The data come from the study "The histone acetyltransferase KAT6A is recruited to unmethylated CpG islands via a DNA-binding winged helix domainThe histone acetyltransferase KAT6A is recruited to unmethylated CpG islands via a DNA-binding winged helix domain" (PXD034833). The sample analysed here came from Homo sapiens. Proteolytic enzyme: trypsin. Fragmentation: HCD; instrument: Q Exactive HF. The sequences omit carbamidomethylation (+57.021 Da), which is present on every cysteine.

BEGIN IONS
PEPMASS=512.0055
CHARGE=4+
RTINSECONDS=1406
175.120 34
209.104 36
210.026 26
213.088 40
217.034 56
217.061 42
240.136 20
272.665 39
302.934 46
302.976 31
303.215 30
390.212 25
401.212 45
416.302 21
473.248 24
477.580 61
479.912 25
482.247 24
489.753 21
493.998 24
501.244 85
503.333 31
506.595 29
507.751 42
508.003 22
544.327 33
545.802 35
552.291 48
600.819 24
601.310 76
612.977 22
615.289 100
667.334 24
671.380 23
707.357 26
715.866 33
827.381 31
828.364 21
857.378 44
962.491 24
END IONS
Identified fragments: y1 = 175.120, y2 = 303.215, y3 = 416.302, y4 = 503.333, y8 = 962.491, y9(2+) = 545.802, y11(2+) = 667.334, y12(2+) = 715.866, y12(3+) = 477.580, b4 = 501.244, b5 = 615.289, b7 = 827.381, y10-H2O(2+) = 600.819, y10-NH3(2+) = 601.310, y12-NH3(2+) = 707.357, a4 = 473.248, prec-NH3(4+) = 507.751, int. PD = 213.088, prec-NH3(4+) isotope = 508.003
First choice: RESQNPDQKDETNSIKR
Confidence: 99%
Modifications: none
Theoretical neutral mass: 2043.9934 Da
Mass error: -0.2 ppm
Matched intensity: 53%
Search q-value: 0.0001
Protein match: MAX gene-associated protein (MGA, Q8IWI9)
Position in protein: 1970-1986
Species: Homo sapiens
Order taken from the database: R1-Q4, D10-N13